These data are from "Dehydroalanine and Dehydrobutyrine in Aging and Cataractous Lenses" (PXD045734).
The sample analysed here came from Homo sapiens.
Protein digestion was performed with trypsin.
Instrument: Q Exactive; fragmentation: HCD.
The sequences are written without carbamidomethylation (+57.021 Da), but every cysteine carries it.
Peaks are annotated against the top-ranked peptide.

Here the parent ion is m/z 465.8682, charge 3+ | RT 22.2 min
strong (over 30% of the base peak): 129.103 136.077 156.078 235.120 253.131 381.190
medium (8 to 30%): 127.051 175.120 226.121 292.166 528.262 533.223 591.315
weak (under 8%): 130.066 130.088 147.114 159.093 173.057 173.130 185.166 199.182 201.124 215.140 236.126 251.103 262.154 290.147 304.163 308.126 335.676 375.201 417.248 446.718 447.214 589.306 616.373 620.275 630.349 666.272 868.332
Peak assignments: 253.131 is y(2) | 381.190 is y(4) | 235.120 is y(2)-H2O | 156.078 is y(1) | 136.077 is imm(Y) | 528.262 is y(5) | 292.166 is int(YK) | 226.121 is int(GAP) | 868.332 is b(8) | 173.057 is b(2) | 308.126 is a(3) | 666.272 is b(6)
Peptide matches:
* GDYKDSSDFGAPH, confident, 99%
Modified residues: none
Bonds covered: 6 of 12
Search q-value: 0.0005
Taxon: Homo sapiens